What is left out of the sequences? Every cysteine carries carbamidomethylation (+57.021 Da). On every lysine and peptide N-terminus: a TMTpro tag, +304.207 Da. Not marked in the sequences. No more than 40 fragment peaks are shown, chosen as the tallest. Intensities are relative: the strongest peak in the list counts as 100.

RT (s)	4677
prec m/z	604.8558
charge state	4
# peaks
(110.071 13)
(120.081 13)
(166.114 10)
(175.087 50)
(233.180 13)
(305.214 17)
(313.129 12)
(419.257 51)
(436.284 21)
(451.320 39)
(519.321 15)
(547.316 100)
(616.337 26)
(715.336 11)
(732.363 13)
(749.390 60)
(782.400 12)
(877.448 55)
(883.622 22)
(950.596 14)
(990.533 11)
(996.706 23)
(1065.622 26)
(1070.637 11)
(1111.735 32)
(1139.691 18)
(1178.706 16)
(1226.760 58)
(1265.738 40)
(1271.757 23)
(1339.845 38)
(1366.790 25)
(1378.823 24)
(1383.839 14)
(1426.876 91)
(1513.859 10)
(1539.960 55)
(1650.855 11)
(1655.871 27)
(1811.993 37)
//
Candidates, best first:
1. NQW(ox)QLSLDDLKK [probable, 90%]
Modified residues: oxidation on W3
Molecular formula: C90[13C]21H181N21[15N]6O31
Theoretical neutral mass: 2415.3943 Da
Matched intensity: 59%
Backbone bonds with an ion: 11 of 11
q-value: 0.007
Protein: 2',3'-cyclic-nucleotide 3'-phosphodiesterase (Cnp, P13233)
Location: 164-175
Taxon: Rattus norvegicus
Observed mass: 2415.394 Da
Fragment ions: 305.214: intact tag, 419.257: b1, 451.320: y1, 519.321: a2, 547.316: b2, 732.363: b3-NH3, 749.390: b3, 877.448: b4, 883.622: y2, 990.533: b5, 996.706: y3, 1111.735: y4, 1226.760: y5, 1339.845: y6, 1426.876: y7, 1539.960: y8

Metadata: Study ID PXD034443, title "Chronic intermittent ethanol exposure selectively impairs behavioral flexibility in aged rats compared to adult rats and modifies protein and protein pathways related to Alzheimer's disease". The sample was sourced from Rattus norvegicus. Protease for the digest: trypsin. Instrument: Q Exactive HF.